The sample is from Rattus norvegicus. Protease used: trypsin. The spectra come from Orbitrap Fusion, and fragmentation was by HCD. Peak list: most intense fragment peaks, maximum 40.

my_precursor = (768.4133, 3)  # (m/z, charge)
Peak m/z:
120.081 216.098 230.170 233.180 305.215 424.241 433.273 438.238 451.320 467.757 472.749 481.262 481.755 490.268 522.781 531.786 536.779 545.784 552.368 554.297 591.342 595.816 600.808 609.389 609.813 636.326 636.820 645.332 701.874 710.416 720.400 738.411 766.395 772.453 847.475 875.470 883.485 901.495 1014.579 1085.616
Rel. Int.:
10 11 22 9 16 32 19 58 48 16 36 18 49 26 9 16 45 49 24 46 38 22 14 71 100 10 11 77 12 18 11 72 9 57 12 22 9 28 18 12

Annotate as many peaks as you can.
y1 +K(tmtpro) at 451.320 | y2 +T at 552.368 | y3 +G at 609.389 | y4 +Y at 772.453 | y5 +E at 901.495 | y6 +L at 1014.579 | y7 +A at 1085.616 | b1 +(tmtpro)-Q at 433.273 | b3 +GT at 591.342 | b4 +F at 738.411 | b5 +H at 875.470 | b5(2+) at 438.238 | b6(2+) +S at 481.755 | b7(2+) +Q at 545.784 | b8(2+) +Q at 609.813 | b9(2+) +A at 645.332 | b10(2+) +L at 701.874 | b11(2+) +E at 766.395 | y5-H2O at 883.485 | b4-H2O at 720.400 | b6-H2O(2+) at 472.749 | b7-H2O(2+) at 536.779 | b8-H2O(2+) at 600.808 | b9-H2O(2+) at 636.326 | b9-NH3(2+) at 636.820 | a4 at 710.416 | a5 at 847.475 | internal SQ at 216.098 | F immonium at 120.081 | intact tag at 305.215

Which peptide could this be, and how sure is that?
#1 (tmtpro)-QGTFHSQQALEYGTK(tmtpro) 0.99

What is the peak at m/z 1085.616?
Assignment for m/z 1085.616: y7, i.e. the last 7 residues (ALEYGTK), charge 1+.

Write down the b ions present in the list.
b1, b3, b4, b5, b6, b7, b8, b9, b10 and b11.